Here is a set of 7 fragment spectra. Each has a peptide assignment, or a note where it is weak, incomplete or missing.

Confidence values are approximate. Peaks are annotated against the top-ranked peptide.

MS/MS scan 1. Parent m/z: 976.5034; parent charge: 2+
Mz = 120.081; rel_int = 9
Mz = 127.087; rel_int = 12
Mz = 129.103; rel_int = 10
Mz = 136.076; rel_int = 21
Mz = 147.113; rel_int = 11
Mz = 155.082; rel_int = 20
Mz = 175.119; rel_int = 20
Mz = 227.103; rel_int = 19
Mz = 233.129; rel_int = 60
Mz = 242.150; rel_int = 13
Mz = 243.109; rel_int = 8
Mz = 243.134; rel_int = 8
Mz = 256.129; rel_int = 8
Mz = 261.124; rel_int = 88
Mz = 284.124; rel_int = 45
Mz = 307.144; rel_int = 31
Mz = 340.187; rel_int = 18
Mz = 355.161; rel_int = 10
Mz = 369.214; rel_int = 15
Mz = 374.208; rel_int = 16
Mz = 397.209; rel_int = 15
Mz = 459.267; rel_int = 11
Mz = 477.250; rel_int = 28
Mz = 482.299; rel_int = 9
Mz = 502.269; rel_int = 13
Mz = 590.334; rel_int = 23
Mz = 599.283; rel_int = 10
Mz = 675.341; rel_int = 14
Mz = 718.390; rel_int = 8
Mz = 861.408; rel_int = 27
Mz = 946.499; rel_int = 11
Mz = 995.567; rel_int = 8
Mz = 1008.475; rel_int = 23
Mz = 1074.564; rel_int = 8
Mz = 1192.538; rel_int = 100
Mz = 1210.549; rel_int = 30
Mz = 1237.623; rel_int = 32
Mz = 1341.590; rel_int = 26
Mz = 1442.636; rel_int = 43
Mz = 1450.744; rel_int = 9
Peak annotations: 147.113 is y1 +K; 307.144 is y2 +C[+57.0215]; 477.250 is y4 +GL; 590.334 is y5 +L; 718.390 is y6 +Q; 946.499 is y8 +DL; 1074.564 is y9 +Q; 1237.623 is y10 +Y; 1450.744 is y12 +NV; 261.124 is b2 +PY; 374.208 is b3 +I; 502.269 is b4 +Q; 129.103 is y1-18; 599.283 is b5-17; 861.408 is b7-17; 233.129 is a2; 242.150 is int(IQ); 243.109 is int(QN); 136.076 is Imm-Y
Call: PYIQNVYQDLQLGLC[+57.0215]K
Assignment confidence: 0.99
Alternatives: -

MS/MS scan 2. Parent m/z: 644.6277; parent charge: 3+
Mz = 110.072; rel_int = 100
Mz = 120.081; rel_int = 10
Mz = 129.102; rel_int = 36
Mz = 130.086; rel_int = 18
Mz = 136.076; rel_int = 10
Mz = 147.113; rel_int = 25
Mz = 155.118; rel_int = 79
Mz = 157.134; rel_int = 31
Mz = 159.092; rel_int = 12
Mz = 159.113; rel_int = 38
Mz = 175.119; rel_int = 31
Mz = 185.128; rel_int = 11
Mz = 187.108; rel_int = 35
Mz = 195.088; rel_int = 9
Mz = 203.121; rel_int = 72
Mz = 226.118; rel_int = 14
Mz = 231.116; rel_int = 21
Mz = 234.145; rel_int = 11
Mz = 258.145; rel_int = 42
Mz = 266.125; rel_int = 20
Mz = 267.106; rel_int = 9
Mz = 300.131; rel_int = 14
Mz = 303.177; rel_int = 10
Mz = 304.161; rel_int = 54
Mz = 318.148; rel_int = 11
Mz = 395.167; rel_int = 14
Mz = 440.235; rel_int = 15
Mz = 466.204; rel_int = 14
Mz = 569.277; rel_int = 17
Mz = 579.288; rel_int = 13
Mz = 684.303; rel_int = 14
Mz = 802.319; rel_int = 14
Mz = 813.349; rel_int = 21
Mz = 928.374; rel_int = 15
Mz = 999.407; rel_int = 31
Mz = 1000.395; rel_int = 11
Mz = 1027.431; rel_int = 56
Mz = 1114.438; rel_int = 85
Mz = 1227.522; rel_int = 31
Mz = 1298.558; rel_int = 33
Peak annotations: 147.113 is y1 +K; 234.145 is y2 +S; 802.319 is y6; 1027.431 is y8 +PQ; 266.125 is b3 +AGH; 395.167 is b4 +E; 466.204 is b5 +A; 579.288 is b6 +I; 129.102 is y1-18; 130.086 is y1-17; 110.072 is Imm-H; 120.081 is Imm-F; 159.092 is Imm-W
Call: AGHEAIWHPQC[+57.0215]FTC[+57.0215]SK as its M+3 isotope
Assignment confidence: 0.99
Alternatives: -

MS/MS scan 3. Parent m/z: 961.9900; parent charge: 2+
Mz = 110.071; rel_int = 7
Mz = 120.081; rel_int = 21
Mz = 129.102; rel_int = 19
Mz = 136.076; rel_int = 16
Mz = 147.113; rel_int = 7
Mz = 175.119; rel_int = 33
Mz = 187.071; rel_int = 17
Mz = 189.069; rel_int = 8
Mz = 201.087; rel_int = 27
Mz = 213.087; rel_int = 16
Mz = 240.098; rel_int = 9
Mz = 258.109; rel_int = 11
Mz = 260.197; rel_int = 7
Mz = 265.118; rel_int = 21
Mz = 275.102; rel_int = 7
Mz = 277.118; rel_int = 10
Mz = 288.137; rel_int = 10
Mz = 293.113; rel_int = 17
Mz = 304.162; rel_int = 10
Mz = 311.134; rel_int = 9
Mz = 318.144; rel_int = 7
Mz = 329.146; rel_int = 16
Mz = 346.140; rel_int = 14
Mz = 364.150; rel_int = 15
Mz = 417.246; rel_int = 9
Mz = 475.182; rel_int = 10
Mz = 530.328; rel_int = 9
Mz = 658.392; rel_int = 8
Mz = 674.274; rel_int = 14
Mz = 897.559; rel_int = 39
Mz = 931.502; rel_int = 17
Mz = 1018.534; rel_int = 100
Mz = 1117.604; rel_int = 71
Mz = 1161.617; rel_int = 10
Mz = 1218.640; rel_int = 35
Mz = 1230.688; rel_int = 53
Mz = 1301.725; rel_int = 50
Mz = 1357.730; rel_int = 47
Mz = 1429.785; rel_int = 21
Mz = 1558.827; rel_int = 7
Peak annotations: 175.119 is y1 +R; 304.162 is y2 +E; 417.246 is y3 +L; 530.328 is y4 +L; 658.392 is y5 +Q; 931.502 is y7 +C[+57.0215]L; 1018.534 is y8 +S; 1117.604 is y9 +V; 1230.688 is y10 +L; 1301.725 is y11 +A; 1429.785 is y12 +Q; 1558.827 is y13 +E; 293.113 is b2 +EY; 364.150 is b3 +A; 275.102 is b2-18; 346.140 is b3-18; 475.182 is b4-18; 674.274 is b6-18; 265.118 is a2; 201.087 is int(AE); 240.098 is int(EQ-18); 258.109 is int(EQ); 311.134 is int(AEQ-18); 329.146 is int(AEQ); 136.076 is Imm-Y
Call: EYAEQALVSC[+57.0215]LQLLER as its M+1 isotope
Assignment confidence: 0.99
Alternatives: -

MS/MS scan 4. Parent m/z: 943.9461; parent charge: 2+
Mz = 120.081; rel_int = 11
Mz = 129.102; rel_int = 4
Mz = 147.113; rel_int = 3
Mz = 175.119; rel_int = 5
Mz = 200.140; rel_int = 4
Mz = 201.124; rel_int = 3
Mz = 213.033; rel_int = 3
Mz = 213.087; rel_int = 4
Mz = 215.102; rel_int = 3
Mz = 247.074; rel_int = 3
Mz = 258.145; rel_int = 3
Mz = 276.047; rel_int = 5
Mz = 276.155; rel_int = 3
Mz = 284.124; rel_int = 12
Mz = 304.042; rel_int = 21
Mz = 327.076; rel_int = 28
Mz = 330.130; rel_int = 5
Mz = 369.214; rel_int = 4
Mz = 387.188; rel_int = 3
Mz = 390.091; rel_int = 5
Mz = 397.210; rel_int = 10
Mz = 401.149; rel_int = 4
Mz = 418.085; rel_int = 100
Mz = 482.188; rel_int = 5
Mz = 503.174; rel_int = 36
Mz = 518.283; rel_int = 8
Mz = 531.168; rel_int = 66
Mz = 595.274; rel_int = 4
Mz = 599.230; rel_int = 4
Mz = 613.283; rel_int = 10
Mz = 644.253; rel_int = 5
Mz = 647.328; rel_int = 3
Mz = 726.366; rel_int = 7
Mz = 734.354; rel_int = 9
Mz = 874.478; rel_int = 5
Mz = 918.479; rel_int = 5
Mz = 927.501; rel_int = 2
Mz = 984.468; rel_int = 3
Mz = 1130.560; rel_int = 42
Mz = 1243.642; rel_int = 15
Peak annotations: 147.113 is y1 +K; 276.155 is y2 +E; 518.283 is y4 +IE; 647.328 is y5 +E; 734.354 is y6 +S; 918.479 is y8 +AL; 1130.560 is y10 +PD; 1243.642 is y11 +I; 304.042 is b2 +C[+39.9949]C[+57.0215]; 418.085 is b3 +N; 531.168 is b4 +L; 644.253 is b5 +I; 129.102 is y1-18; 258.145 is y2-18; 387.188 is y3-18; 276.047 is a2; 390.091 is a3; 503.174 is a4; 201.124 is int(LS); 213.087 is int(PD); 284.124 is int(PDA); 397.210 is int(IPDA); 613.283 is int(PDALSE)
Call: C[+39.9949]C[+57.0215]NLIIPDALSEIEEK
Assignment confidence: 0.90
Alternatives: -

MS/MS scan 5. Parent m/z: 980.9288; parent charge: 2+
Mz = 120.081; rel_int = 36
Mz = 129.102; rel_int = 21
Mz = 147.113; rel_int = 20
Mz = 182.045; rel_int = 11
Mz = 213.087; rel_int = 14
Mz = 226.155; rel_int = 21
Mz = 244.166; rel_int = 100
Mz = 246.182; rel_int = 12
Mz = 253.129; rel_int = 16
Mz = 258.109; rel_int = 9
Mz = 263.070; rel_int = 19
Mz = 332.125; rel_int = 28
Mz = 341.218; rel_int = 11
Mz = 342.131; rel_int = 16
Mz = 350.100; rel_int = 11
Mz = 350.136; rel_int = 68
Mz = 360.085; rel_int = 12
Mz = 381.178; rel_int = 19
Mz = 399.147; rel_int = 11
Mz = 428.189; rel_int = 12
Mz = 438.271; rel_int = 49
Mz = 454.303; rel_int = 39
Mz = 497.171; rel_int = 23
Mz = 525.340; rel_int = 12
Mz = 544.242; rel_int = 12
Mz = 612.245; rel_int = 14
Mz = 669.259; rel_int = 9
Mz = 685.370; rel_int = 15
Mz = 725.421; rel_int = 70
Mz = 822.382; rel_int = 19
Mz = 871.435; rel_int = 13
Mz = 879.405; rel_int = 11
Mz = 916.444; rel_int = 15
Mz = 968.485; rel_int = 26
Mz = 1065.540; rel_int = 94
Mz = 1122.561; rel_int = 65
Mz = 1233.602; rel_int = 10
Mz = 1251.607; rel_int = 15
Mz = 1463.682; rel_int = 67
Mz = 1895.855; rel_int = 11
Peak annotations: 147.113 is y1 +K; 244.166 is y2 +P; 454.303 is y4 +PL; 525.340 is y5 +A; 685.370 is y6 +C[+57.0215]; 871.435 is y8 +GE; 968.485 is y9 +P; 1065.540 is y10 +P; 1122.561 is y11 +G; 1251.607 is y12 +E; 1463.682 is y14 +PD; 350.136 is b3 +FSD; 497.171 is b4 +M[+15.9949]; 129.102 is y1-18; 226.155 is y2-18; 1233.602 is y12-18; 332.125 is b3-18; 213.087 is int(PD); 263.070 is int(DM[+15.9949]); 342.131 is int(PDE); 350.100 is int(SDM[+15.9949]); 381.178 is int(EGPP); 612.245 is int(PPGEC[+57.0215]A); 120.081 is Imm-F
Call: FSDM[+15.9949]PDEGPPGEC[+57.0215]APLPK as its M+1 isotope
Assignment confidence: 0.99
Alternatives: -

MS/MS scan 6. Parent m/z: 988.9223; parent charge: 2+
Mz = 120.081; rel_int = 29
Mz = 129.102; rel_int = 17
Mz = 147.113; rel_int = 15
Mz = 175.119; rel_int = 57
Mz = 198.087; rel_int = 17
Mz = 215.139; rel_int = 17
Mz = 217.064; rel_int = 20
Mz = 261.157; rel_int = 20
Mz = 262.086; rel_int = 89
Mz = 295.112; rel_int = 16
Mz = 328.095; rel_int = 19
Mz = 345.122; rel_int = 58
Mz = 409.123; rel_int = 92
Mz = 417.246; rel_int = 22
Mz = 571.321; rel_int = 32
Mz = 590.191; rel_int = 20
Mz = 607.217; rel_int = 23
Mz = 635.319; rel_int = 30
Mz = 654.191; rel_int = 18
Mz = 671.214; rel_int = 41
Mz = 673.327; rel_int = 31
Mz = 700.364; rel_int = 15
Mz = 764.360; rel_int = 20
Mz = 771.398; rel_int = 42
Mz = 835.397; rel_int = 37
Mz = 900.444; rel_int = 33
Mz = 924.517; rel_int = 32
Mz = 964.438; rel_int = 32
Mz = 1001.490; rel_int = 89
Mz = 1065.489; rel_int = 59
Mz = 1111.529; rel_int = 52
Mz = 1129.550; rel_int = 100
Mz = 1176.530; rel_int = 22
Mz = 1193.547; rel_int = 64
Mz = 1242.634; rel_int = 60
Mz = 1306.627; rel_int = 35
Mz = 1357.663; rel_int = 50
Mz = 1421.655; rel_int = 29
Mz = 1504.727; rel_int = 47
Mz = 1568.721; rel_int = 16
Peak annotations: 175.119 is y1 +R; 417.246 is y3 +LE; 635.319 is y5 +AM[+15.9949]; 764.360 is y6 +E; 835.397 is y7 +A; 964.438 is y8 +E; 1065.489 is y9 +T; 1193.547 is y10 +Q; 1306.627 is y11 +I; 1421.655 is y12 +D; 1568.721 is y13 +F; 409.123 is b3 +MNM[+31.9898]; 671.214 is b5 +FD; 571.321 is y5-64; 700.364 is y6-64; 771.398 is y7-64; 900.444 is y8-64; 1001.490 is y9-64; 1129.550 is y10-64; 1176.530 is y10-17; 1242.634 is y11-64; 1357.663 is y12-64; 1504.727 is y13-64; 654.191 is b5-17; 120.081 is Imm-F
Call: MNM[+31.9898]FDIQTEAEAM[+15.9949]LER
Assignment confidence: 0.70
Alternatives: M[+31.9898]NMFDIQTEAEAM[+15.9949]LER (confidence 0.20)
The peaks do not settle the modification site.

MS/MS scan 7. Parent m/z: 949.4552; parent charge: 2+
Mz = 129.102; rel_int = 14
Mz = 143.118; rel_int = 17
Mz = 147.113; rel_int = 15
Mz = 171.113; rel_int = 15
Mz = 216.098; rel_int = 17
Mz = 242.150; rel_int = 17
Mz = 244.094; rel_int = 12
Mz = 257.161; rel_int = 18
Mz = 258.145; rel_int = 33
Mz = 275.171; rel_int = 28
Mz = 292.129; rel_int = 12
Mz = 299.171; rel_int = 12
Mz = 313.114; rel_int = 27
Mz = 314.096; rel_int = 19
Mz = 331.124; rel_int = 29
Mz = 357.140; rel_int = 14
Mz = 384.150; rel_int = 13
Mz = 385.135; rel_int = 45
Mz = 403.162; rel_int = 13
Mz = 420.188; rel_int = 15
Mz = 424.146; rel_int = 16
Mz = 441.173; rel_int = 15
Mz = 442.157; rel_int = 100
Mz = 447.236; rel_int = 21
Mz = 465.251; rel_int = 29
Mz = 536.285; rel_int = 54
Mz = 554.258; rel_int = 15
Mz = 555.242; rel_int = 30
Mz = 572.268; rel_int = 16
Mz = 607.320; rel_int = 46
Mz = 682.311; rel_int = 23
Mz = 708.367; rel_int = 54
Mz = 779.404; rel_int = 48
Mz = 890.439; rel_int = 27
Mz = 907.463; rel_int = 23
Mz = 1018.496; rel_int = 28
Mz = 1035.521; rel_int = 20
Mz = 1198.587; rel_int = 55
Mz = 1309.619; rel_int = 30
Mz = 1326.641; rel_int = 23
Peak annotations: 147.113 is y1 +K; 275.171 is y2 +Q; 536.285 is y4 +AW[+3.9949]; 607.320 is y5 +A; 708.367 is y6 +T; 779.404 is y7 +A; 907.463 is y8 +Q; 1035.521 is y9 +Q; 1198.587 is y10 +Y; 1326.641 is y11 +Q; 216.098 is b2 +QS; 331.124 is b3 +D; 572.268 is b6 +AGL; 129.102 is y1-18; 257.161 is y2-18; 258.145 is y2-17; 447.236 is y3-18; 890.439 is y8-17; 1018.496 is y9-17; 1309.619 is y11-17; 313.114 is b3-18; 314.096 is b3-17; 384.150 is b4-18; 385.135 is b4-17; 441.173 is b5-18; 442.157 is b5-17; 554.258 is b6-18; 555.242 is b6-17; 682.311 is b7-18; 143.118 is int(GL-28); 171.113 is int(GL); 242.150 is int(LQ); 244.094 is int(DAG); 292.129 is int(QY); 299.171 is int(GLQ); 420.188 is int(QYQ)
Call: QSDAGLQYQQATAAW[+3.9949]QK
Assignment confidence: 0.90
Alternatives: -

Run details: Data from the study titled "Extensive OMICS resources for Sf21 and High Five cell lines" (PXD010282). The study's record names Spodoptera frugiperda and Trichoplusia ni. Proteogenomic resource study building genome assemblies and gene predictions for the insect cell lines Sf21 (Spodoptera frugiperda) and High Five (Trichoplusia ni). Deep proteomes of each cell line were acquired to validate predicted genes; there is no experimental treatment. Digestion was done with trypsin. Note that fragments of known charge are reported as if singly charged.